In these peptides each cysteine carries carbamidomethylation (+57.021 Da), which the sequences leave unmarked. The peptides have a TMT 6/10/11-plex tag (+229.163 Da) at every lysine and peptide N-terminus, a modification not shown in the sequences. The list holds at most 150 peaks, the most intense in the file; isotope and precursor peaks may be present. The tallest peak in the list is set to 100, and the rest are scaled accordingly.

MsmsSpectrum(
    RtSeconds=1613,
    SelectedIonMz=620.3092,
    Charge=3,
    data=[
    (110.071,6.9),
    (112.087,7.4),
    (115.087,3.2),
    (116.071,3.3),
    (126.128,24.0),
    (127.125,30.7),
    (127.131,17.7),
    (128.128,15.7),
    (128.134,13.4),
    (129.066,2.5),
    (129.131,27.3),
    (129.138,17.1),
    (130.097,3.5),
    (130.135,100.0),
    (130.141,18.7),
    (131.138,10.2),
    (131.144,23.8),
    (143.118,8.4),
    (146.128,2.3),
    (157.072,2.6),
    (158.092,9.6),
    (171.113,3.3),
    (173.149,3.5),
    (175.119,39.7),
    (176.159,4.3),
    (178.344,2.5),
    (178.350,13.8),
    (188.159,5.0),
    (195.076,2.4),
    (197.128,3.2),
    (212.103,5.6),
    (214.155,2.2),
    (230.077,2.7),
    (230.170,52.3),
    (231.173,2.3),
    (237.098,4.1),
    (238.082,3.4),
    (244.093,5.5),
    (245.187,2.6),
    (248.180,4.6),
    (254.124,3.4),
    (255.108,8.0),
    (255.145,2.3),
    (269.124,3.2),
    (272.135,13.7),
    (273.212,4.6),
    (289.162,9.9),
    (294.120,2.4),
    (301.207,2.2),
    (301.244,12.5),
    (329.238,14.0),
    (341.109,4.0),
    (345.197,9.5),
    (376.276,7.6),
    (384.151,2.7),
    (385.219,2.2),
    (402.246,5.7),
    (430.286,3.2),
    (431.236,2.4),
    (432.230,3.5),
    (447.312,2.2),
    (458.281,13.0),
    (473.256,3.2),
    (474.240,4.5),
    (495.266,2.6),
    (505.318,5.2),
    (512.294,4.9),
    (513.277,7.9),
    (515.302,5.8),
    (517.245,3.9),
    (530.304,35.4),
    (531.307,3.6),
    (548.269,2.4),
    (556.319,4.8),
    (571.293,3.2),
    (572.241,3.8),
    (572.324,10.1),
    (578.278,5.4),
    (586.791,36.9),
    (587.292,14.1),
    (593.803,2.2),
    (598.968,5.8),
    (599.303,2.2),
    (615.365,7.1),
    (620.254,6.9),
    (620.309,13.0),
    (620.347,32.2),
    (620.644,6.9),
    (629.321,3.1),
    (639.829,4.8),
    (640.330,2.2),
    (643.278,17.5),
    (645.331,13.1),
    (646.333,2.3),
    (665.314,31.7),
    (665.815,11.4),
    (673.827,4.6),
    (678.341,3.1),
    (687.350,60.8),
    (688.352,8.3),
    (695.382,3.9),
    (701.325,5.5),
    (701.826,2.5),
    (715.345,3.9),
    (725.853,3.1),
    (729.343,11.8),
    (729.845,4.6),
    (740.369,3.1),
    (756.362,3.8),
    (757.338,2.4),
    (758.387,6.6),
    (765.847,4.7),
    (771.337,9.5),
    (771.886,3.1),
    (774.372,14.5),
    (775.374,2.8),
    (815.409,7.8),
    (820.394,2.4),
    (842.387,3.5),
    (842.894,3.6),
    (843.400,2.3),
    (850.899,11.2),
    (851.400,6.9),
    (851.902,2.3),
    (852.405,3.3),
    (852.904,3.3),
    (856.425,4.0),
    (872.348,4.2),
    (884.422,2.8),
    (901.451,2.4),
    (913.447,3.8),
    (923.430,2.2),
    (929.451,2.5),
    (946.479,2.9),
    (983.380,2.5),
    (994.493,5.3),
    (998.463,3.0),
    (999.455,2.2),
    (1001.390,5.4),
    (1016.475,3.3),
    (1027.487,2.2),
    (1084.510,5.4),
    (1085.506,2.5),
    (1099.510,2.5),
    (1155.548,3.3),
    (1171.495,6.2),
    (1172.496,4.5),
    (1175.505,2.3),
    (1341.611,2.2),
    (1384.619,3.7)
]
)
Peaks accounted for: 175.119 [y1 +R], 289.162 [y2 +N], 402.246 [y3 +I], 530.304 [y4 +Q], 645.331 [y5 +D], 774.372 [y6 +E], 586.791 [y10(2+)], 701.325 [y13(2+) +GGD], 765.847 [y14(2+) +E], 329.238 [b1 +V], 458.281 [b2 +E], 515.302 [b3 +G], 572.324 [b4 +G], 687.350 [b5 +D], 758.387 [b6 +A], 815.409 [b7 +G], 929.451 [b8 +N], 665.314 [b11(2+) +RED], 729.343 [b12(2+) +Q], 158.092 [y1-17], 272.135 [y2-17], 385.219 [y3-17], 512.294 [y4-18], 513.277 [y4-17], 756.362 [y6-18], 913.447 [y7-17], 1027.487 [y8-17], 1084.510 [y9-17], 1155.548 [y10-17], 578.278 [y10-17(2+)], 1384.619 [y13-17], 301.244 [a1], 430.286 [a2], 901.451 [a8], 620.309 [precursor(3+)], 129.066 [AG internal], 230.077 [GGD internal], 244.093 [DQ internal], 112.087 [immonium R-17], 230.170 [intact tag], 126.128 [tag reporter], 127.125 [tag reporter], 127.131 [tag reporter], 128.128 [tag reporter], 128.134 [tag reporter], 129.131 [tag reporter], 129.138 [tag reporter], 130.135 [tag reporter], 130.141 [tag reporter], 131.138 [tag reporter], 131.144 [tag reporter], 231.173 [intact tag 13C], 531.307 [y4 13C], 587.292 [y10(2+) 13C], 620.644 [precursor(3+) 13C], 646.333 [y5 13C], 665.815 [b11(2+) 13C], 688.352 [b5 13C], 701.826 [y13(2+) 13C], 729.845 [b12(2+) 13C], 775.374 [y6 13C], 1085.506 [y9-17 13C]
Candidate sequences: {"VEGGDAGNREDQINR": "99%"}
Elemental formula: C71[13C]4H124N25[15N]O29
Calculated mass: 1857.9132 Da
Precursor mass error: -4.0 ppm
Explained intensity: 68%

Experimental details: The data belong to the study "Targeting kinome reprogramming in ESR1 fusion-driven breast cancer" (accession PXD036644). The study covers Homo sapiens and Mus musculus. Sample conditions: material: patient-derived xenograft tumor; clinical group: ER-positive breast cancer; fraction: 05. The protein sample was treated with trypsin for digestion. Instrument used: LTQ Orbitrap. Fragmentation used: HCD.